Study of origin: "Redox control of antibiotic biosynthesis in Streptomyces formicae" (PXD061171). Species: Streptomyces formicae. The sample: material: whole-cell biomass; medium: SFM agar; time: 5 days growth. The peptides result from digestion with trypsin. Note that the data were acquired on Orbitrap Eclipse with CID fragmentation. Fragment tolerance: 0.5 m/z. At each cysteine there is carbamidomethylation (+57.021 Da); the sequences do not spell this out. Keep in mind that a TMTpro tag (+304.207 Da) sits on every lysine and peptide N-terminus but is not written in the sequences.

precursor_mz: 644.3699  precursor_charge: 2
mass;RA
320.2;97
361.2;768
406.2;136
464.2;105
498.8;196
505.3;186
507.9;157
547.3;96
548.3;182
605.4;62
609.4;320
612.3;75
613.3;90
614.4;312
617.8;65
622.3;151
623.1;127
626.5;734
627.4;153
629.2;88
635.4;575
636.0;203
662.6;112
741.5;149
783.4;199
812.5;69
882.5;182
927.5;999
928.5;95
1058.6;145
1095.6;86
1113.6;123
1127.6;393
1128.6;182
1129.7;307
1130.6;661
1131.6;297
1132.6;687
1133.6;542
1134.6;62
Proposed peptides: {"TVHVADSVR": 0.99}
Chemical formula: C49[13C]7H95N15[15N]2O17; Monoisotopic mass: 1286.7267 Da; Matched intensity: 43%; Backbone bonds with an ion: 7 of 8; Protein's organism: Streptomyces formicae; Precursor neutral mass: 1286.725 Da; Order taken from the database: H3-V4
Fragment matches:
- y3, 361.2
- b1, 406.2
- b6^2, 464.2
- b2, 505.3
- b7^2, 507.9
- y5, 547.3
- a3, 614.4
- y6-17, 629.2
- precursor-18^2, 635.4
- b4, 741.5
- y7, 783.4
- b5, 812.5
- y8, 882.5
- b6, 927.5
- b6+i, 928.5
- b8-18, 1095.6
- b8, 1113.6